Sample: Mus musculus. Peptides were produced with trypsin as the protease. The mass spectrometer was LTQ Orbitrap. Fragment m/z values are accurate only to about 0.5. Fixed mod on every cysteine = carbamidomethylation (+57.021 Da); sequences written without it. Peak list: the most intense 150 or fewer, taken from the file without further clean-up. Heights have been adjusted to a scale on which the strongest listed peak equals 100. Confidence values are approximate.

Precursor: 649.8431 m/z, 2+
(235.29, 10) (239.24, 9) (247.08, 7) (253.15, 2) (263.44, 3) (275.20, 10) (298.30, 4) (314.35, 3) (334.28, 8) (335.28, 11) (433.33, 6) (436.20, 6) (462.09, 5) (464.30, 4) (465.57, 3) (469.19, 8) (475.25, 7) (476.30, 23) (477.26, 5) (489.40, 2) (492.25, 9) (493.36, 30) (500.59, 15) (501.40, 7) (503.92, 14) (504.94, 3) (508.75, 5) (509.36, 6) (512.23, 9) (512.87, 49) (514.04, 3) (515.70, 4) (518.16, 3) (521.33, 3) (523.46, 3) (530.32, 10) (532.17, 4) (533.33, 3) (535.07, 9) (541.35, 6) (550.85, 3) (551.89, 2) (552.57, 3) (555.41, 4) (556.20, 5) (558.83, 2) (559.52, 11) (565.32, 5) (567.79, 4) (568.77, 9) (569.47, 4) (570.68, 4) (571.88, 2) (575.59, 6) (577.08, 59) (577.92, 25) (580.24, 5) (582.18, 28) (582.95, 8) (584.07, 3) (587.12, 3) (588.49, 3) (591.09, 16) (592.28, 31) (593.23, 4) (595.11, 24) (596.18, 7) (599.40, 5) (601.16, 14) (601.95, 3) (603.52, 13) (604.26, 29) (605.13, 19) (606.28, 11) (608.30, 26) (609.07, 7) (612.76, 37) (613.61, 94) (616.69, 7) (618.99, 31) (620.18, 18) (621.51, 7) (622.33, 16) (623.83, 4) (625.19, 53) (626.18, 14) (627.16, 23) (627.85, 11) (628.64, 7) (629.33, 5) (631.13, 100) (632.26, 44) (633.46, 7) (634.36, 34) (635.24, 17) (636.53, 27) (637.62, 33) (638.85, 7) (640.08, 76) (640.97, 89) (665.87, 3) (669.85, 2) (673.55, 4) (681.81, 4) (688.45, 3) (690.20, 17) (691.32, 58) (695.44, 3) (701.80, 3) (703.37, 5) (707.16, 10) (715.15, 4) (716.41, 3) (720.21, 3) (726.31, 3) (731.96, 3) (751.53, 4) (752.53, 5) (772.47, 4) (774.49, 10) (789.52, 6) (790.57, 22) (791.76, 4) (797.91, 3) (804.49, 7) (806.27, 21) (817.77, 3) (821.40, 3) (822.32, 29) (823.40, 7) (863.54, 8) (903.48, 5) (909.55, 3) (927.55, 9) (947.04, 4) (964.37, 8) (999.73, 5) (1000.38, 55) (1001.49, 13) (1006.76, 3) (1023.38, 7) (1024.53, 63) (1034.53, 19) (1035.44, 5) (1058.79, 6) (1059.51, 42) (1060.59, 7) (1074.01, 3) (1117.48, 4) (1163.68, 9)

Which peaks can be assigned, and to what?
y3 335.28
y4 436.20
y5 493.36
y6 592.28
y7 691.32
y8 790.57
y9 927.55
y10 1024.53
y10^2 512.87
b5 608.30
b6 707.16
b7 806.27
b9 964.37
y5-H2O 475.25
y8-H2O 772.47
b5-NH3 591.09
b6-NH3 690.20
a2 247.08
a5 580.24
prec-H2O^2 640.97
y6 isotope 593.23
y8 isotope 791.76

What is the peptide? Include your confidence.
NCPHVVVGTPGR[Label:13C(6)]
P(correct): 0.99
Other candidates: none

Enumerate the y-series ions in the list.
y3, y4, y5, y6, y7, y8, y9 and y10.

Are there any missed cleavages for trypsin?
No missed cleavages.